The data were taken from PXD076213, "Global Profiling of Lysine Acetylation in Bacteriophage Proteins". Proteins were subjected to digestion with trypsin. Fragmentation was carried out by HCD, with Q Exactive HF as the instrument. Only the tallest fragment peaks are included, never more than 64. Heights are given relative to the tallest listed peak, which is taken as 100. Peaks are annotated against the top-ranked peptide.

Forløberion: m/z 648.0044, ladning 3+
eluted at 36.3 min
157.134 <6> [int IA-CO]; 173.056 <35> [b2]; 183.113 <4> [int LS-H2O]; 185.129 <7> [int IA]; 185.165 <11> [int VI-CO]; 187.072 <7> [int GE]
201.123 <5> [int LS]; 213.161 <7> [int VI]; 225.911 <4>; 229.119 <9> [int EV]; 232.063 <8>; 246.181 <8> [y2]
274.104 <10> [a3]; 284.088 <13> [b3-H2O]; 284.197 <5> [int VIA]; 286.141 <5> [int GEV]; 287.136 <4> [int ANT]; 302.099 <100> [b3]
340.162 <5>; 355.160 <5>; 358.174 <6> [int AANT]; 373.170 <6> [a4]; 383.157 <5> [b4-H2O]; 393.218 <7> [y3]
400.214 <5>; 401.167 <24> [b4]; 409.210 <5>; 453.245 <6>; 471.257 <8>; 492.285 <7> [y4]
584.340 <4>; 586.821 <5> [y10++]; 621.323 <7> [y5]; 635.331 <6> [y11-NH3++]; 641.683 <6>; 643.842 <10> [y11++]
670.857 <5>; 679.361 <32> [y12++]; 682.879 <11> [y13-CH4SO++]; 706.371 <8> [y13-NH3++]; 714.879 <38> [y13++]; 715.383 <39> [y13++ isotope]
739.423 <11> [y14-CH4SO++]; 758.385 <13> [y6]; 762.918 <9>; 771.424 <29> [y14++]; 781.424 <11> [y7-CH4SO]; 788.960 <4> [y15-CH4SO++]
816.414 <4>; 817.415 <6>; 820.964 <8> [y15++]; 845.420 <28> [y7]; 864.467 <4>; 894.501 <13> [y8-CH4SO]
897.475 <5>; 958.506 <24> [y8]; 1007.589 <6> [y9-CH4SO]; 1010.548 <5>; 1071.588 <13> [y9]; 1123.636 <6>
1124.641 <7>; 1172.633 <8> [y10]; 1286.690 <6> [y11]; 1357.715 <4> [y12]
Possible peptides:
- DGEVIAANTLLSHEVM(ox)VK, probability 99%
Formula: C83H140N22O29S
Error: +1.9 ppm
Explained intensity: 86%
Bond coverage: 15 of 17
Observed mass: 1940.991 Da